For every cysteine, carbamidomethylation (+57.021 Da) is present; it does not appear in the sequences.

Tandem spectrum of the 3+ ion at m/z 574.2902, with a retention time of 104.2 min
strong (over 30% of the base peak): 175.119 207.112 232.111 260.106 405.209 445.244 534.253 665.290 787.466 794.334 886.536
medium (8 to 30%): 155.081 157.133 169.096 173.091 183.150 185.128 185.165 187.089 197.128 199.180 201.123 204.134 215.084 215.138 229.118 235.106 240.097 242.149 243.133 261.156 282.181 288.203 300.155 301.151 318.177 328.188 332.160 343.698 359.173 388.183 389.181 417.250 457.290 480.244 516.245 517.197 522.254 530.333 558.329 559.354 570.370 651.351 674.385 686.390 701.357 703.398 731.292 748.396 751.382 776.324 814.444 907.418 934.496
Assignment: LPAYLQQLEMESNGK, 0.99
Modified residues: none
Monoisotopic mass: 1719.8502 Da
Error: -0.8 ppm
Bonds covered: 11 of 14
From protein: Glucose-6-phosphate isomerase (pgi, Q5LRS9)
Protein's organism: Ruegeria pomeroyi
Fragment ions: 183.150 (a2) | 204.134 (y2) | 282.181 (b3) | 301.151 (y3-NH3) | 318.177 (y3) | 332.160 (int PAY) | 388.183 (y4-NH3) | 405.209 (y4) | 417.250 (a4) | 445.244 (b4) | 516.245 (y5-H2O) | 530.333 (a5) | 534.253 (y5) | 558.329 (b5) | 665.290 (y6) | 686.390 (b6) | 701.357 (int PAYLQQ) | 776.324 (y7-H2O) | 794.334 (y7) | 814.444 (b7) | 907.418 (y8)

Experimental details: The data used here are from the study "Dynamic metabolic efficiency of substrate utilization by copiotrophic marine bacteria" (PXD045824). Organisms in this study: Alteromonas macleodii and Ruegeria pomeroyi DSS-3. Experimental condition: strain: DSS-3; material: cells; medium: acetate. Proteolytic enzyme: trypsin. Measurements were performed with Orbitrap Fusion as the instrument.